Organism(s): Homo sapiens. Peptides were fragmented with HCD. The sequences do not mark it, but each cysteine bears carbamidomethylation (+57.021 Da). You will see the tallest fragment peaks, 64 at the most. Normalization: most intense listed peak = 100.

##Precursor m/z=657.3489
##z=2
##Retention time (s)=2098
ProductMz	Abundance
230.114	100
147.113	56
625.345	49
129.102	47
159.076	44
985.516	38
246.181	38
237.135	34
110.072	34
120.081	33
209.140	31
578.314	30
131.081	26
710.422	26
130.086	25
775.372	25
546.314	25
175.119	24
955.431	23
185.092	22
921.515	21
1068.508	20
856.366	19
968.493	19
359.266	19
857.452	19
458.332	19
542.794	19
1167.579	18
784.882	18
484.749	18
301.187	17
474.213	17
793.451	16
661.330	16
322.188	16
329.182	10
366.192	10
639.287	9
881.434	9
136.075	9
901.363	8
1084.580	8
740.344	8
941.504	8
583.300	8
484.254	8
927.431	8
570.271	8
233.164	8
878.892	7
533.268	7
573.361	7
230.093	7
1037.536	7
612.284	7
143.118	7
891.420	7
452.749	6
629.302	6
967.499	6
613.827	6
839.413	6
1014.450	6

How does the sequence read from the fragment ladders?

The precursor appears at m/z 657.3489 with charge 2+; its neutral mass is 1312.683 Da.

y-ion ladder, read starting at the C-terminus, from H2O plus a proton (19.018):
y1 147.113: +128.095 = K
y2 246.181: +99.068 = V
y3 359.266: +113.085 = L/I
y4 458.332: +99.066 = V
y5 573.361: +115.029 = D
y6 710.422: +137.061 = H
y7 857.452: +147.030 = M(+15.99)
y8 985.516: +128.064 = Q
y9 1084.580: +99.064 = V
From the last y ion to the whole peptide (MH+): 229.11 = possibly Q + T (order not shown)

b ladder as read from the N-terminus, with a proton (1.007) as the base:
b2 159.076: +158.069 = possibly A + S, or G + T (order not shown)
b3 230.114: +71.038 = A
b4 329.182: +99.068 = V
b(n) 856.366: +527.184 = a gap of unknown composition
b(n) 955.431: +99.065 = V
b(n) 1068.508: +113.077 = L/I
b(n) 1167.579: +99.071 = V
From the final b ion to the whole peptide (MH+ minus water): 128.10 = K

What the steps support is <158.069>AVQM[+15.9949]HDVLVK; they leave the rest open. Each L may be isoleucine.

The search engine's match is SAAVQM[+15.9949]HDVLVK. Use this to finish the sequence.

158.069 Da is SA, whose residues add up to 158.069.
Calculated mass 1312.681 Da; observed 1312.683 Da.

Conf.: secure, 99%
Peak assignments: y1 at 147.113, y2 at 246.181, y3 at 359.266, y4 at 458.332, y5 at 573.361, y6 at 710.422, y7 at 857.452, y8 at 985.516, y9 at 1084.580, y9++ at 542.794, y10++ at 578.314, y11++ at 613.827, b2 at 159.076, b3 at 230.114, b4 at 329.182, b8 at 856.366, b9 at 955.431, b10 at 1068.508, b11 at 1167.579, y1-H2O at 129.102, y1-NH3 at 130.086, y7-CH4SO at 793.451, y8-CH4SO at 921.515, y8-H2O at 967.499, y8-NH3 at 968.493, y8-H2O++ at 484.254, y8-NH3++ at 484.749, y10-CH4SO++ at 546.314, a2 at 131.081, a4 at 301.187, a9 at 927.431, prec-CH4SO++ at 625.345, imm(H) at 110.072